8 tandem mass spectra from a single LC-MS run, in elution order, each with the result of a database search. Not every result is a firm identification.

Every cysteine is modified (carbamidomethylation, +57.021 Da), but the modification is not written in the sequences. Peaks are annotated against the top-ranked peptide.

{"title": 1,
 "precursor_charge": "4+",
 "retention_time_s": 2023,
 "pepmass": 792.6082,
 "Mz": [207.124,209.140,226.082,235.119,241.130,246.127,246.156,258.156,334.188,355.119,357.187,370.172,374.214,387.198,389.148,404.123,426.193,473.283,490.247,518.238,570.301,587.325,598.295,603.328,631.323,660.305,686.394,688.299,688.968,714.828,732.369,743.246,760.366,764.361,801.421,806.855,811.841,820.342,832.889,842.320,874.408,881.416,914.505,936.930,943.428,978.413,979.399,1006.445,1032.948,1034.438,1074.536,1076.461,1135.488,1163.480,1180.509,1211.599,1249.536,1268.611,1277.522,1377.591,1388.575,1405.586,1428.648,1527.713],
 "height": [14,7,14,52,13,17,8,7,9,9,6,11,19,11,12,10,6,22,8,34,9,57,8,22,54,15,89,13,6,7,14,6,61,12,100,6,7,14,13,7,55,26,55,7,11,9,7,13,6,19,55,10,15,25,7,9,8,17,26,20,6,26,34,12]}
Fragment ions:
246.156  y2
374.214  y3
473.283  y4
587.325  y5
686.394  y6
801.421  y7
914.505  y8
1074.536  y9
1211.599  y10
1268.611  y11
1428.648  y12
714.828  y12²⁺
1527.713  y13
764.361  y13²⁺
832.889  y14²⁺
881.416  y15²⁺
258.156  b2
387.198  b3
518.238  b4
631.323  b5
760.366  b6
874.408  b7
1034.438  b8
1163.480  b9
1277.522  b10
1405.586  b11
978.413  b16²⁺
357.187  y3-NH3
570.301  y5-NH3
936.930  y16-NH3²⁺
241.130  b2-NH3
370.172  b3-NH3
811.841  b13-NH3²⁺
490.247  a4
603.328  a5
732.369  a6
1006.445  a8
1135.488  a9
1249.536  a10
1377.591  a11
207.124  int(PH-CO)
235.119  int(PH)
334.188  int(PHV)
355.119  int(CGH)
389.148  int(CLD)
404.123  int(ENC)
688.299  int(PHVCGH)
Best hit: TREMIENCENQPHVCGHCLDVNVQAR isolated at M+1
Confidence: very high, 99%
Chemical formula: C126H204N44O44S4

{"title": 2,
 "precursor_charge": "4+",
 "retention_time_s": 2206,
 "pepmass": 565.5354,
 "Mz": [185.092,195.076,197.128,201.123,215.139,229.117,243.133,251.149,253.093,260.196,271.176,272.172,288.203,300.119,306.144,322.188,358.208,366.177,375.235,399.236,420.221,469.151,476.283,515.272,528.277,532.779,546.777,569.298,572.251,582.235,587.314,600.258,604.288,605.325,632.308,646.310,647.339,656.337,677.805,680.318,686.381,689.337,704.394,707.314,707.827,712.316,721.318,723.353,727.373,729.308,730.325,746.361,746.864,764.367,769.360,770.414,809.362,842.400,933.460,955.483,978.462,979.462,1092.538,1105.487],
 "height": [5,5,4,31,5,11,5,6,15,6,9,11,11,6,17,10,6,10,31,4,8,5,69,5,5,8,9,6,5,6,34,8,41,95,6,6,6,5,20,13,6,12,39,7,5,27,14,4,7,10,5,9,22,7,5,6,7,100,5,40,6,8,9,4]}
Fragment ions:
288.203  y2
375.235  y3
476.283  y4
605.325  y5
704.394  y6
243.133  b2
399.236  b3
528.277  b4
656.337  b5
727.373  b6
842.400  b7
955.483  b8
1092.538  b9
546.777  b9²⁺
604.288  b10²⁺
677.805  b11²⁺
721.318  b12²⁺
271.176  y2-NH3
358.208  y3-NH3
587.314  y5-H2O
686.381  y6-H2O
712.316  b12-H2O²⁺
215.139  a2
201.123  int(SL)
229.117  int(DI)
251.149  int(IH)
253.093  int(HD)
366.177  int(DIH)
Best hit: IEREQADIHDM(+15.99)SLVETSLR isolated at M+1
Confidence: very high, 99%
Chemical formula: C93H156N28O35S

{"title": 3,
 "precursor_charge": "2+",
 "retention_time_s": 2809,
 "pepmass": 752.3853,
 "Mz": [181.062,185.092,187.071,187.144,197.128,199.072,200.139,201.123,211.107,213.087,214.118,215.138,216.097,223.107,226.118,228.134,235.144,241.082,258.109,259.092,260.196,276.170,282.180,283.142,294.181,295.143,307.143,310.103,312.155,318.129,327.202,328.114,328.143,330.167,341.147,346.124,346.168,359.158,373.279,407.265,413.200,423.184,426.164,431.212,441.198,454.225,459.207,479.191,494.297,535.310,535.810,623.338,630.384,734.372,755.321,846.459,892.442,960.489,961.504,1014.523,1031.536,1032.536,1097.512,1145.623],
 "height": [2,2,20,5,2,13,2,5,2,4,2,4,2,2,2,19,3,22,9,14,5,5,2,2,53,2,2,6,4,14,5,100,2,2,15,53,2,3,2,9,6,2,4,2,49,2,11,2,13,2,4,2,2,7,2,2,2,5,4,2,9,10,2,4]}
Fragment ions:
260.196  y2
373.279  y3
630.384  y5
846.459  y7
960.489  y8
1031.536  y9
623.338  y11²⁺
187.071  b2
258.109  b3
359.158  b4
1014.523  y9-NH3
341.147  b4-H2O
454.225  b5-H2O
1032.536  y9 iso1
Best hit: DAATLANTDEQLLK isolated at M+1
Confidence: high, 85%
Chemical formula: C63H107N17O25

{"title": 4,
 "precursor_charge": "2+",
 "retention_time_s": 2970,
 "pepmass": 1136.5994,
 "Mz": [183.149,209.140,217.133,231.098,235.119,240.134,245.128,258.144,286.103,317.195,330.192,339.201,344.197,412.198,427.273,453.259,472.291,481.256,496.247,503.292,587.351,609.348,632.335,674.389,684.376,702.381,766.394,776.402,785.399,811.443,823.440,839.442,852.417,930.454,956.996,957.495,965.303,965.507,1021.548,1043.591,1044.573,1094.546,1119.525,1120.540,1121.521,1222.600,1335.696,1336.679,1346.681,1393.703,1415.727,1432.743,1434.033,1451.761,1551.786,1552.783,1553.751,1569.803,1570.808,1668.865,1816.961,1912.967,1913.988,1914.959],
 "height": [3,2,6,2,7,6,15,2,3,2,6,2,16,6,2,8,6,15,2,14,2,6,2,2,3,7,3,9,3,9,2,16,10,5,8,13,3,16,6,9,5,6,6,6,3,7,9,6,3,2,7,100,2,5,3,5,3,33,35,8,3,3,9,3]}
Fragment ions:
317.195  y3
503.292  y5
632.335  y6
852.417  y8
965.507  y9
1094.546  y10
1222.600  y11
1335.696  y12
1432.743  y13
1569.803  y14
785.399  y14²⁺
1668.865  y15
1912.967  y17
956.996  y17²⁺
231.098  b2
702.381  b6
839.442  b7
1415.727  y13-NH3
1551.786  y14-H2O
1552.783  y14-NH3
776.402  y14-H2O²⁺
684.376  b6-H2O
674.389  a6
811.443  a7
217.133  int(PF-CO)
235.119  int(HP)
240.134  int(EK-H2O)
245.128  int(PF)
258.144  int(EK)
339.201  int(PLQ)
344.197  int(PFV)
472.291  int(KPFV)
481.256  int(PFVH)
957.495  y17²⁺ iso1
1570.808  y14 iso1
Best hit: TEKPFVHPLQELGYESVAAR isolated at M+1
Confidence: very high, 99%
Chemical formula: C103H159N27O31

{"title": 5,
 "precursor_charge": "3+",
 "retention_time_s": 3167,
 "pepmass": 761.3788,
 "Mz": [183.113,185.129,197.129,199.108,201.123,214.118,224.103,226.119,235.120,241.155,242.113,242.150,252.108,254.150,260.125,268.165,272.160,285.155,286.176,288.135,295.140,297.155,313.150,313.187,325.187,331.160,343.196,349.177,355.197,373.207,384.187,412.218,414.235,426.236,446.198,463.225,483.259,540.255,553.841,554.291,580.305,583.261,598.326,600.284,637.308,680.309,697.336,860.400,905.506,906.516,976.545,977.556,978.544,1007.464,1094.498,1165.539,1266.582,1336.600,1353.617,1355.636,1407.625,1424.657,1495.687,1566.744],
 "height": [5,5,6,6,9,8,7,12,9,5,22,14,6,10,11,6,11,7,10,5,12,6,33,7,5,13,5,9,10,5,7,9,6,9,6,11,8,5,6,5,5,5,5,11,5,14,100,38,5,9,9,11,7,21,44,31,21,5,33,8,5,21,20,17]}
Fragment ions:
349.177  y3
463.225  y4
600.284  y5
697.336  y6
860.400  y7
1007.464  y8
1094.498  y9
1165.539  y10
1266.582  y11
1353.617  y12
1424.657  y13
1495.687  y14
1566.744  y15
286.176  b3
373.207  b4
446.198  y4-NH3
583.261  y5-NH3
680.309  y6-NH3
1336.600  y12-NH3
1407.625  y13-NH3
268.165  b3-H2O
355.197  b4-H2O
426.236  b5-H2O
598.326  b7-H2O
183.113  int(LS-H2O)
185.129  int(AL)
201.123  int(LS)
214.118  int(AAA)
235.120  int(PH)
242.113  int(SAT-H2O)
242.150  int(AVA)
252.108  int(HN)
254.150  int(ALS-H2O)
260.125  int(SAT)
272.160  int(ALS)
313.187  int(AVAA)
331.160  int(SATA)
343.196  int(ALSA)
Best hit: TALSATAVAAASTASFYPHNSSR isolated at M+1
Confidence: very high, 99%
Chemical formula: C98H153N29O34

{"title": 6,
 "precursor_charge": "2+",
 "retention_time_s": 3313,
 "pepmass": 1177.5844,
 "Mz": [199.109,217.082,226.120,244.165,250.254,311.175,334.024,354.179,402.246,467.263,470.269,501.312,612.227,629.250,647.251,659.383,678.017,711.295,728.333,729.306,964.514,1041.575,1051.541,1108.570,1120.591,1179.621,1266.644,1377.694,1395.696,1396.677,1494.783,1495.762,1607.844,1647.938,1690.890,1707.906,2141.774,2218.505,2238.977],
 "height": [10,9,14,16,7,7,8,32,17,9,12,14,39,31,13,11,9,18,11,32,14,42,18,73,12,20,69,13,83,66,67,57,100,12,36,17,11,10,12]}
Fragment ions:
402.246  y3
501.312  y4
659.383  y6
964.514  y9
1051.541  y10
1108.570  y11
1179.621  y12
1266.644  y13
1395.696  y14
1494.783  y15
1607.844  y16
217.082  b2
647.251  b7
1377.694  y14-H2O
629.250  b7-H2O
728.333  b8-H2O
729.306  b8-NH3
Best hit: TDNSGTAVLVESAGSGTFGTVVQR isolated at M+1
Confidence: very high, 98%
Chemical formula: C98H161N29O38

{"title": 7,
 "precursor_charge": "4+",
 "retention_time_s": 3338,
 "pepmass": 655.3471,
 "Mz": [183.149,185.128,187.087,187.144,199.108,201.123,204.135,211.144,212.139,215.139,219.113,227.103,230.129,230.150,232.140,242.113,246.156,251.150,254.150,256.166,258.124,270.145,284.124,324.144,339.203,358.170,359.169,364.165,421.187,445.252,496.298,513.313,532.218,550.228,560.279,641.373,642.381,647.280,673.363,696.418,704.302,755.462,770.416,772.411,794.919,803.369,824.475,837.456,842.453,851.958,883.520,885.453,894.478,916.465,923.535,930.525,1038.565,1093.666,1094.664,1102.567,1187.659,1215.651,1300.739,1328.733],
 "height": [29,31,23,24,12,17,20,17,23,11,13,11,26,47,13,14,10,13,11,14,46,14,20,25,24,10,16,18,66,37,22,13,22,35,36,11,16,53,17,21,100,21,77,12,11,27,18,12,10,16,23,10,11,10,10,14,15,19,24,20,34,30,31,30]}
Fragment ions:
204.135  y2
364.165  y3
421.187  y4
550.228  y5
647.280  y6
324.144  y6²⁺
704.302  y7
803.369  y8
916.465  y9
258.124  b2
359.169  b3
794.919  b14²⁺
532.218  y5-H2O
837.456  y15-H2O²⁺
842.453  b15-H2O²⁺
230.129  a2
242.113  int(SPG)
254.150  int(PGV)
284.124  int(GPE)
Best hit: AWTKPTSPGVYRPFILVGPEGCGK isolated at M+1
Confidence: very high, 99%
Chemical formula: C121H185N31O32S

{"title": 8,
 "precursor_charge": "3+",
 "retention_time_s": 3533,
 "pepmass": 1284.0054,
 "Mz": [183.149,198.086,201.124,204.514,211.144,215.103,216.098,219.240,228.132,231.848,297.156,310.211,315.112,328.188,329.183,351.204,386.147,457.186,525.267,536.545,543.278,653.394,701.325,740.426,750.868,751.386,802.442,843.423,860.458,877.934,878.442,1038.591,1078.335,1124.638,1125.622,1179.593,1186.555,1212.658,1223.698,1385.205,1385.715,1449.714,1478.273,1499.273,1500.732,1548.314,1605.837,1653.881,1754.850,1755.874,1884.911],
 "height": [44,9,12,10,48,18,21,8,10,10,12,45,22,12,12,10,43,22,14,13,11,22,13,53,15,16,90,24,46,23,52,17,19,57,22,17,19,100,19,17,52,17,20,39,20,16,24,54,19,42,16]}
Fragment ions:
653.394  y6
740.426  y7
1124.638  y11
1223.698  y12
1186.555  b10
701.325  b13²⁺
1500.732  b14
750.868  b14²⁺
1755.874  b17
878.442  b17²⁺
198.086  int(GTG-H2O)
216.098  int(GTG)
297.156  int(PAQ)
315.112  int(PCG)
329.183  int(AAVS)
386.147  int(PCGA)
457.186  int(PCGAA)
Best hit: EQLQHHQVADGTGVIAALSPCGAAAAAVSPSISPAQPLK isolated at M+2
Confidence: low, 60%

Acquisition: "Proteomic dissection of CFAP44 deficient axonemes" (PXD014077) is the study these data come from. Sample from Leishmania mexicana MHOM/GT/2001/U1103. Conditions of this sample: strain: MHOM/GT/2001/U1103 Cas9 T7; material: flagellar skeletons (axonemes) of promastigotes; genotype: parental (Cas9 T7); extract: detergent- and salt-insoluble flagellar skeleton fraction. The protease here was trypsin. Instrument: Q Exactive; fragmentation: HCD.